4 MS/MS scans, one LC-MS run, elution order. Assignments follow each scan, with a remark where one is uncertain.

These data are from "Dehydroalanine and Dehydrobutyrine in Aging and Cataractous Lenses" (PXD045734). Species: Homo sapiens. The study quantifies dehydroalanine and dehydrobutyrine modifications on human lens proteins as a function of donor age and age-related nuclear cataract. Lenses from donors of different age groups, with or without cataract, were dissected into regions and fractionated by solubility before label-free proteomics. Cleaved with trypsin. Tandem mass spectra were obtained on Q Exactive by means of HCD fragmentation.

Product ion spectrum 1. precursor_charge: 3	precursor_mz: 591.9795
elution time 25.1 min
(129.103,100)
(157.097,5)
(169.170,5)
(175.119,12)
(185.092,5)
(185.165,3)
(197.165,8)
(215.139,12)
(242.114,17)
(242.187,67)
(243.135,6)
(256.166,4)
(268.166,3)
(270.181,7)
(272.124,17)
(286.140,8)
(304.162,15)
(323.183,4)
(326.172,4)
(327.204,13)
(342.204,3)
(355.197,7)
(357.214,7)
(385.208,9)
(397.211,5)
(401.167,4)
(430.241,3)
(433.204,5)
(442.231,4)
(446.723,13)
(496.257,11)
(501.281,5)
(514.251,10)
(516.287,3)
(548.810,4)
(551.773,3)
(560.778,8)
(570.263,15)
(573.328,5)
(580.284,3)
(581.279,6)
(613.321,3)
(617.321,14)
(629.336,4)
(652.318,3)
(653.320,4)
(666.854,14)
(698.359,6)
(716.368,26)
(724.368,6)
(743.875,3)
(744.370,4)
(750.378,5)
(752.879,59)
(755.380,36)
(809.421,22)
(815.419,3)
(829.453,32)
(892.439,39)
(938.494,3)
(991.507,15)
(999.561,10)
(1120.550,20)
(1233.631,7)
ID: [Carbamidomethyl]-VLGDVIEVHGKHEER (85%)
PTMs: carbamidomethylation on the N-terminus; Precursor mass error: -0.2 ppm
Fragment matches:
(129.103,100) = a1
(157.097,5) = b1
(169.170,5) = ?
(175.119,12) = y1
(185.092,5) = ?
(185.165,3) = ?
(197.165,8) = ?
(215.139,12) = internal-IE-CO
(242.114,17) = ?
(242.187,67) = a2
(243.135,6) = internal-IE
(256.166,4) = ?
(268.166,3) = ?
(270.181,7) = b2
(272.124,17) = internal-GDV
(286.140,8) = internal-LGD
(304.162,15) = y2
(323.183,4) = internal-HGK
(326.172,4) = ?
(327.204,13) = b3
(342.204,3) = internal-VIE
(355.197,7) = ?
(357.214,7) = ?
(385.208,9) = internal-LGDV
(397.211,5) = ?
(401.167,4) = ?
(430.241,3) = ?
(433.204,5) = y3
(442.231,4) = b4
(446.723,13) = y7^2
(496.257,11) = y8^2
(501.281,5) = ?
(514.251,10) = ?
(516.287,3) = ?
(548.810,4) = ?
(551.773,3) = y9-H2O^2
(560.778,8) = y9^2
(570.263,15) = y4
(573.328,5) = ?
(580.284,3) = ?
(581.279,6) = ?
(613.321,3) = ?
(617.321,14) = y10^2
(629.336,4) = ?
(652.318,3) = ?
(653.320,4) = ?
(666.854,14) = y11^2
(698.359,6) = y5
(716.368,26) = ?
(724.368,6) = y12^2
(743.875,3) = y13-H2O^2
(744.370,4) = y13-NH3^2
(750.378,5) = ?
(752.879,59) = y13^2
(755.380,36) = y6
(809.421,22) = y14^2
(815.419,3) = ?
(829.453,32) = ?
(892.439,39) = y7
(938.494,3) = ?
(991.507,15) = y8
(999.561,10) = ?
(1120.550,20) = y9
(1233.631,7) = y10

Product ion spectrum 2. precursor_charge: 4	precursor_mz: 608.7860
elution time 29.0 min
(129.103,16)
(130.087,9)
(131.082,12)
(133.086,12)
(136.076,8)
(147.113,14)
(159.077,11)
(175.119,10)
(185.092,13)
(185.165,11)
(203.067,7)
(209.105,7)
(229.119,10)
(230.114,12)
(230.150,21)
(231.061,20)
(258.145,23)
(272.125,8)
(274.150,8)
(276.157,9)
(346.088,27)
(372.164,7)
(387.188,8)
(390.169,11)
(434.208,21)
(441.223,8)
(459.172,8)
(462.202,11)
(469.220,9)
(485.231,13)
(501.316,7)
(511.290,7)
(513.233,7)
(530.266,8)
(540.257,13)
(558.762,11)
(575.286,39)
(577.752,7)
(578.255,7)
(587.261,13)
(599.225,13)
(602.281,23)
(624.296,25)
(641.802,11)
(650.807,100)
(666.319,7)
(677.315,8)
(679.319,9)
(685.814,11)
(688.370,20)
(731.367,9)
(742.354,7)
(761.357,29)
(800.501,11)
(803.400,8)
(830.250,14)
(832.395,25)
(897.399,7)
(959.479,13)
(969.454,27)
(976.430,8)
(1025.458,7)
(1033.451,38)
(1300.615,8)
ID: [Carbamidomethyl]-KM[Oxidation]EIIDDDVPSFHAHGYQEK (40%) or KM[Oxidation]E[Carbamidomethyl]IIDDDVPSFHAHGYQEK (25%) or K[Carbamidomethyl]M[Oxidation]EIIDDDVPSFHAHGYQEK (10%)
These differ only in where the modification sits.
Fragment matches (best match):
(129.103,16) = y1-H2O
(130.087,9) = y1-NH3
(131.082,12) = ?
(133.086,12) = ?
(136.076,8) = imm Y
(147.113,14) = y1
(159.077,11) = ?
(175.119,10) = ?
(185.092,13) = internal-PS
(185.165,11) = ?
(203.067,7) = internal-DD-CO
(209.105,7) = internal-HA
(229.119,10) = internal-ID
(230.114,12) = ?
(230.150,21) = ?
(231.061,20) = internal-DD
(258.145,23) = y2-H2O
(272.125,8) = ?
(274.150,8) = ?
(276.157,9) = y2
(346.088,27) = internal-DDD
(372.164,7) = internal-SFH
(387.188,8) = y3-NH3
(390.169,11) = internal-M[Oxidation]EI
(434.208,21) = y11^3
(441.223,8) = ?
(459.172,8) = internal-IDDD
(462.202,11) = b3
(469.220,9) = internal-PSFH
(485.231,13) = y8^2
(501.316,7) = ?
(511.290,7) = b4-CH4SO
(513.233,7) = ?
(530.266,8) = ?
(540.257,13) = internal-PSFHA
(558.762,11) = y9^2
(575.286,39) = b4
(577.752,7) = ?
(578.255,7) = ?
(587.261,13) = ?
(599.225,13) = ?
(602.281,23) = y10^2
(624.296,25) = y5
(641.802,11) = y11-H2O^2
(650.807,100) = y11^2
(666.319,7) = ?
(677.315,8) = internal-PSFHAH
(679.319,9) = ?
(685.814,11) = ?
(688.370,20) = b5
(731.367,9) = ?
(742.354,7) = ?
(761.357,29) = y6
(800.501,11) = ?
(803.400,8) = b6
(830.250,14) = ?
(832.395,25) = y7
(897.399,7) = ?
(959.479,13) = ?
(969.454,27) = y8
(976.430,8) = ?
(1025.458,7) = ?
(1033.451,38) = b8
(1300.615,8) = y11

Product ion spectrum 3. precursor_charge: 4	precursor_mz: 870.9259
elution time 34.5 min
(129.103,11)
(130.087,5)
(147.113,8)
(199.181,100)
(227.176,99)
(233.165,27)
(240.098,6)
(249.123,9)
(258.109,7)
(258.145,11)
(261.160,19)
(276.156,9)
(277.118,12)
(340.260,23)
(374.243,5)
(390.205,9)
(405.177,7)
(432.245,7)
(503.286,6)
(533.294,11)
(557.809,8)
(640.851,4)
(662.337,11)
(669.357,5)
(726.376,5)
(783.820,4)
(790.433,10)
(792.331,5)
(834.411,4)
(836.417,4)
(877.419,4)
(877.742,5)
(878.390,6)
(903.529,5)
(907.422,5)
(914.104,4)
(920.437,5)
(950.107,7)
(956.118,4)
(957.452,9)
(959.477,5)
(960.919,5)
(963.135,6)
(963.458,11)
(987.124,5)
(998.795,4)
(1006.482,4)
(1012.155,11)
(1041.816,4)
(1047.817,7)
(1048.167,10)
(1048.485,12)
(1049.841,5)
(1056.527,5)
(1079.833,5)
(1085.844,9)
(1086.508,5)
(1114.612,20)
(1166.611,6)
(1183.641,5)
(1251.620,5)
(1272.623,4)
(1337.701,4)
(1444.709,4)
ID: IIIFEQENFQGHSHELNGP[Oxidation]C[Carbamidomethyl]PNLKETGVEK (35%)
Fragment matches:
(129.103,11) = y1-H2O
(130.087,5) = y1-NH3
(147.113,8) = y1
(199.181,100) = a2
(227.176,99) = b2
(233.165,27) = internal-IF-CO
(240.098,6) = internal-EQ-H2O
(249.123,9) = internal-FE-CO
(258.109,7) = internal-EQ
(258.145,11) = y2-H2O
(261.160,19) = internal-IF
(276.156,9) = y2
(277.118,12) = internal-FE
(340.260,23) = b3
(374.243,5) = internal-IIF
(390.205,9) = internal-IFE
(405.177,7) = internal-FEQ
(432.245,7) = y4
(503.286,6) = internal-IIFE
(533.294,11) = y5
(557.809,8) = y10^2
(640.851,4) = ?
(662.337,11) = y6
(669.357,5) = ?
(726.376,5) = ?
(783.820,4) = ?
(790.433,10) = y7
(792.331,5) = ?
(834.411,4) = ?
(836.417,4) = y15^2
(877.419,4) = ?
(877.742,5) = ?
(878.390,6) = ?
(903.529,5) = ?
(907.422,5) = ?
(914.104,4) = ?
(920.437,5) = ?
(950.107,7) = ?
(956.118,4) = ?
(957.452,9) = ?
(959.477,5) = ?
(960.919,5) = ?
(963.135,6) = ?
(963.458,11) = ?
(987.124,5) = ?
(998.795,4) = y26^3
(1006.482,4) = ?
(1012.155,11) = ?
(1041.816,4) = ?
(1047.817,7) = y27^3
(1048.167,10) = ?
(1048.485,12) = ?
(1049.841,5) = ?
(1056.527,5) = ?
(1079.833,5) = ?
(1085.844,9) = ?
(1086.508,5) = ?
(1114.612,20) = y10
(1166.611,6) = ?
(1183.641,5) = ?
(1251.620,5) = ?
(1272.623,4) = ?
(1337.701,4) = ?
(1444.709,4) = y13

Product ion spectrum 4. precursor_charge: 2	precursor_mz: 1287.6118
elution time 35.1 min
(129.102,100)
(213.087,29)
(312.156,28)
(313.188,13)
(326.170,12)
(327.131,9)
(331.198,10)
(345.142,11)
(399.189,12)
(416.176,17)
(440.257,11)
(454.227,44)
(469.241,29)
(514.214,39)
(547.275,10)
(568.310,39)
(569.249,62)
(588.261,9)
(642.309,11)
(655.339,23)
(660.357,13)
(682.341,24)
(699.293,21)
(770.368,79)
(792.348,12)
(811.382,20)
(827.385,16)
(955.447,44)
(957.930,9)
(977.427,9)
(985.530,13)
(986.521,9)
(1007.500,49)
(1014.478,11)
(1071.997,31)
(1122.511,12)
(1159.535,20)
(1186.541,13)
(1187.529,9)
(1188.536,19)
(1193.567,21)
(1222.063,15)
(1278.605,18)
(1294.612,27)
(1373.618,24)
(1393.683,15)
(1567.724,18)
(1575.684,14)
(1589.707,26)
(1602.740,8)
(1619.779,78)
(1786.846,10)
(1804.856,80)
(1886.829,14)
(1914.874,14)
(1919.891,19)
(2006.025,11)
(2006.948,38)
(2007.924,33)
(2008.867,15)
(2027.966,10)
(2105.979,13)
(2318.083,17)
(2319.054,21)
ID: GAKPDVSNGQPEVTGEPVELNTQAL, carrying an aluminium ion in place of three protons (+23.958 Da) at an undetermined site (40%)
Fragment matches:
(129.102,100) = ?
(213.087,29) = ?
(312.156,28) = ?
(313.188,13) = y3-H2O
(326.170,12) = ?
(327.131,9) = ?
(331.198,10) = y3
(345.142,11) = ?
(399.189,12) = ?
(416.176,17) = ?
(440.257,11) = ?
(454.227,44) = ?
(469.241,29) = b5
(514.214,39) = ?
(547.275,10) = ?
(568.310,39) = b6
(569.249,62) = ?
(588.261,9) = ?
(642.309,11) = ?
(655.339,23) = b7
(660.357,13) = ?
(682.341,24) = ?
(699.293,21) = ?
(770.368,79) = ?
(792.348,12) = ?
(811.382,20) = ?
(827.385,16) = ?
(955.447,44) = ?
(957.930,9) = ?
(977.427,9) = ?
(985.530,13) = ?
(986.521,9) = ?
(1007.500,49) = ?
(1014.478,11) = ?
(1071.997,31) = b21^2
(1122.511,12) = b22^2
(1159.535,20) = ?
(1186.541,13) = b23^2
(1187.529,9) = ?
(1188.536,19) = ?
(1193.567,21) = ?
(1222.063,15) = b24^2
(1278.605,18) = precursor-H2O^2
(1294.612,27) = ?
(1373.618,24) = ?
(1393.683,15) = ?
(1567.724,18) = ?
(1575.684,14) = ?
(1589.707,26) = ?
(1602.740,8) = y15-H2O
(1619.779,78) = ?
(1786.846,10) = b18
(1804.856,80) = ?
(1886.829,14) = ?
(1914.874,14) = ?
(1919.891,19) = y18
(2006.025,11) = ?
(2006.948,38) = y19
(2007.924,33) = ?
(2008.867,15) = ?
(2027.966,10) = ?
(2105.979,13) = y20
(2318.083,17) = y22
(2319.054,21) = ?